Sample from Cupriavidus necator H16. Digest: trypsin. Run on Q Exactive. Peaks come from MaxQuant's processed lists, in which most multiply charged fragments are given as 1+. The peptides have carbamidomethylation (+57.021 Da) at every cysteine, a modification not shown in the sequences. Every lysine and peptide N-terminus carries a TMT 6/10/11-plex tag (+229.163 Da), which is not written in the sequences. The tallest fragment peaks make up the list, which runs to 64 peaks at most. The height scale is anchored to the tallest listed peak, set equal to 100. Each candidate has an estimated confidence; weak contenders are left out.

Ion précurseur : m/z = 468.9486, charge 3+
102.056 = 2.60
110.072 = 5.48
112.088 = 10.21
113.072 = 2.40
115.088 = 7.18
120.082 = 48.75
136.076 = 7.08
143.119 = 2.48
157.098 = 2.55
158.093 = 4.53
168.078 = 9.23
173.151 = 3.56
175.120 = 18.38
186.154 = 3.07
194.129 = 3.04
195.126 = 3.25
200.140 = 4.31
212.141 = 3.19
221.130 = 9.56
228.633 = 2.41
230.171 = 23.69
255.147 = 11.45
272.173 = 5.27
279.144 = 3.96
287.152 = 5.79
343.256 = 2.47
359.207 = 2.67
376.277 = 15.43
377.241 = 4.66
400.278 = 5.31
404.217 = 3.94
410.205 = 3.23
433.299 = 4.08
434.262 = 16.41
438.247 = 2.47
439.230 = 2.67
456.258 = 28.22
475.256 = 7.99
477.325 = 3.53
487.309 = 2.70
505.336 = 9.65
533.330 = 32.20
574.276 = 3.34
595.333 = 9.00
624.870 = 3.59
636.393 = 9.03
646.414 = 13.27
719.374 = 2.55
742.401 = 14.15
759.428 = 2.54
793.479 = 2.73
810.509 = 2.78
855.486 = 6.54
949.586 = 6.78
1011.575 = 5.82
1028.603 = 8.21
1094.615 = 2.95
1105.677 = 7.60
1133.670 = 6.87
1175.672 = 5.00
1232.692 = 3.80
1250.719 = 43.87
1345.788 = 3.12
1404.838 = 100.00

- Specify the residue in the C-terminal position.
  Arginine [R].

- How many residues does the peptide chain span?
  10 residues long.

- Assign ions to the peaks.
  112.088 -> immonium R-NH3, 120.082 -> immonium F, 157.098 -> internal GV, 158.093 -> y1-NH3, 175.120 -> y1, 228.633 -> y4^2, 230.171 -> intact tag, 255.147 -> y2-NH3, 272.173 -> y2, 359.207 -> y3, 377.241 -> b1, 434.262 -> b2, 438.247 -> y4-H2O, 439.230 -> y4-NH3, 456.258 -> y4, 505.336 -> a3, 533.330 -> b3, 595.333 -> y5-NH3, 646.414 -> b4, 742.401 -> y6-NH3, 759.428 -> y6, 793.479 -> b5, 855.486 -> y7-NH3, 949.586 -> b6, 1011.575 -> y9-NH3, 1028.603 -> y9, 1105.677 -> a8, 1133.670 -> b8, 1404.838 -> precursor

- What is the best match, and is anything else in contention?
  FGVIFRPSPR, 99%

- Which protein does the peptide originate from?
  NADH-quinone oxidoreductase subunit B (nuoB, Q0KCS9), residues 55 to 64.